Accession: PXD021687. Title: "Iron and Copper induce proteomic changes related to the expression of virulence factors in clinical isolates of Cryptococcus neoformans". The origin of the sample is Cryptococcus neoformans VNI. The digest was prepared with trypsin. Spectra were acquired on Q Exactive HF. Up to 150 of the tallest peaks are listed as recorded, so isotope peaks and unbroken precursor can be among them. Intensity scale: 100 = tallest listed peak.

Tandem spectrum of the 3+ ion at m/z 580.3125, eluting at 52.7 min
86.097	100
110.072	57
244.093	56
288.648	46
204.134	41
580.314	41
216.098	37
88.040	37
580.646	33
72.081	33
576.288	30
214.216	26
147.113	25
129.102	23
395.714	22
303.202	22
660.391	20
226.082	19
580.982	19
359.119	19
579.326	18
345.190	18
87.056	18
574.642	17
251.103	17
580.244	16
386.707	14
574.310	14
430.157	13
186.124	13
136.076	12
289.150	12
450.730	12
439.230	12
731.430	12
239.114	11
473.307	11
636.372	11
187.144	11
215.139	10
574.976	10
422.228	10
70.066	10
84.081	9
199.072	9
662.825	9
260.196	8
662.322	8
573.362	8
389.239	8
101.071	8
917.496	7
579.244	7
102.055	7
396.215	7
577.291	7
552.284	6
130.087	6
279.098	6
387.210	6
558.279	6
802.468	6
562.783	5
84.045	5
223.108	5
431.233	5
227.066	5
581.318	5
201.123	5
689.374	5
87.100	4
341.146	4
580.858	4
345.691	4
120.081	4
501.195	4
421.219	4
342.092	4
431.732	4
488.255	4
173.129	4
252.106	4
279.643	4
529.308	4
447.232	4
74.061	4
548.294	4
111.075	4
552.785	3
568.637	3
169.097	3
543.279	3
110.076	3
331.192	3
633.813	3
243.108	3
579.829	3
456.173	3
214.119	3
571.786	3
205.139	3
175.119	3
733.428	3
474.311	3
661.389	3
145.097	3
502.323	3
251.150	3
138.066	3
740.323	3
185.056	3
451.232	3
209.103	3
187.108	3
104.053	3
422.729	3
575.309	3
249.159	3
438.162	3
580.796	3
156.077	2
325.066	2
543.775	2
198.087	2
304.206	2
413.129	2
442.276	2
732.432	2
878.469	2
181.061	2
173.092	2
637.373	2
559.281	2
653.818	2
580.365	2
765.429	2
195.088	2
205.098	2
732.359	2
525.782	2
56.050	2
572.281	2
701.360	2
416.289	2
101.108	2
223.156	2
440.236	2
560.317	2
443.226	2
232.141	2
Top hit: HTSLHITANQYGIVGK
P(correct): 0.99
PTMs: none; Precursor mass error: -0.3 ppm; Share of listed intensity explained: 62%; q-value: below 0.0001; Source protein: nitric oxide dioxygenase (CNAG_01464, J9VW78); Protein positions: 164-179; Organism: Cryptococcus neoformans; Neutral mass: 1737.916 Da; Order taken from the database: H1-T2, S3-L4
Identified fragments: 147.113: y1, 74.061: y1^2, 204.134: y2, 303.202: y3, 416.289: y4, 473.307: y5, 636.372: y6, 878.469: y8, 525.782: y10^2, 239.114: b2, 439.230: b4, 576.288: b5, 288.648: b5^2, 689.374: b6, 345.190: b6^2, 395.714: b7^2, 431.233: b8^2, 488.255: b9^2, 552.284: b10^2, 633.813: b11^2, 662.322: b12^2, 129.102: y1-18, 130.087: y1-17, 186.124: y2-18, 187.108: y2-17, 421.219: b4-18, 558.279: b5-18, 279.643: b5-18^2, 386.707: b7-18^2, 422.228: b8-18^2, 543.279: b10-18^2, 653.818: b12-17^2, 548.294: a5, 574.310: p-18^3, 574.642: p-17^3, 580.314: p^3, 145.097: TA-28 internal, 173.092: TA internal, 173.129: SL-28 internal, 187.144: IT-28 internal, 201.123: SL internal, 215.139: IT internal, 223.156: LH-28 internal, 243.108: NQ internal, 251.150: LH internal, 72.081: immonium V, 84.045: immonium Q-17, 84.081: immonium K-17, 86.097: immonium L/I, 87.056: immonium N, 101.071: immonium Q, 101.108: immonium K, 110.072: immonium H, 136.076: immonium Y, 87.100: immonium L/I isotope, 111.075: immonium H isotope, 205.139: y2 isotope, 289.150: b5^2 isotope, 304.206: y3 isotope, 345.691: b6^2 isotope, 387.210: b7-18^2 isotope, 396.215: b7^2 isotope, 422.729: b8-18^2 isotope, 431.732: b8^2 isotope, 440.236: b4 isotope, 474.311: y5 isotope, 552.785: b10^2 isotope, 559.281: b5-18 isotope, 574.976: p-17^3 isotope, 575.309: p-17^3 2nd isotope, 577.291: b5 isotope, 580.646: p^3 isotope, 580.982: p^3 2nd isotope, 581.318: p^3 3rd isotope, 637.373: y6 isotope, 662.825: b12^2 isotope
Probable second peptide in the scan: NEDAASAIELK (2+, m/z 580.79): 244.093: b2, 260.196: y2, 359.119: b3, 389.239: y3, 430.157: b4, 501.195: b5, 502.323: y4, 573.362: y5, 660.391: y6, 731.430: y7, 802.468: y8, 917.496: y9